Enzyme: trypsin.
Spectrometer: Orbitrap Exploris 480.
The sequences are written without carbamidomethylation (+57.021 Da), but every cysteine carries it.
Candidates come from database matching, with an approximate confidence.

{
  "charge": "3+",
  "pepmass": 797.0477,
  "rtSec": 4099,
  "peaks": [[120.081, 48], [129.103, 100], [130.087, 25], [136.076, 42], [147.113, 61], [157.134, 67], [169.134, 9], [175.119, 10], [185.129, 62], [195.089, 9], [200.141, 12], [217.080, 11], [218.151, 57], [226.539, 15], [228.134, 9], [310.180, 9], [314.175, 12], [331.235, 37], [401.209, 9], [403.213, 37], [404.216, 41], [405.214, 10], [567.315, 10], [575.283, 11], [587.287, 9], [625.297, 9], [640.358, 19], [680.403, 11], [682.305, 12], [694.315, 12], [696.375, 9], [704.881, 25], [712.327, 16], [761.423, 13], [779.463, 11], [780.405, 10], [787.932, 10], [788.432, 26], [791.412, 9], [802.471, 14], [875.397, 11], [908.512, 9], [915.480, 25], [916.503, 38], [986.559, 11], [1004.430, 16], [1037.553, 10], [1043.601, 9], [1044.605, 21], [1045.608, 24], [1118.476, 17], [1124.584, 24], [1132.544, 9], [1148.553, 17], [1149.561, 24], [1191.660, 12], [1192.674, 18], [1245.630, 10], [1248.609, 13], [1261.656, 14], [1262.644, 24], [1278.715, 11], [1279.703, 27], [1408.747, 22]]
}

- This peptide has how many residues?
  The peptide has 20 residues.

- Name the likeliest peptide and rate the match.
  HGITSESYENFSEEVLEKYK
How sure: high, 99%
Other possibilities: n/a

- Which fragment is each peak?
  129.103 y_1-H2O; 147.113 y_1; 120.081 Imm-F; 136.076 Imm-Y; 130.087 y_1-NH3; 1124.584 y_9; 1118.476 b_10; 712.327 b_7; 1004.430 b_9; 694.315 b_7-H2O; 875.397 b_8; 680.403 y_5; 779.463 y_6; 1037.553 y_8; 567.315 y_4; 625.297 b_6; 310.180 y_2; 908.512 y_7; 195.089 b_2

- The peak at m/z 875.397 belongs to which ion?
  The signal at m/z 875.397 corresponds to b_8, namely the first 8 residues (HGITSESY), charge 1+.

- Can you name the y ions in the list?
  y1, y2, y4, y5, y6, y7, y8 and y9.

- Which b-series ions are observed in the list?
  b2, b6, b7, b8, b9 and b10.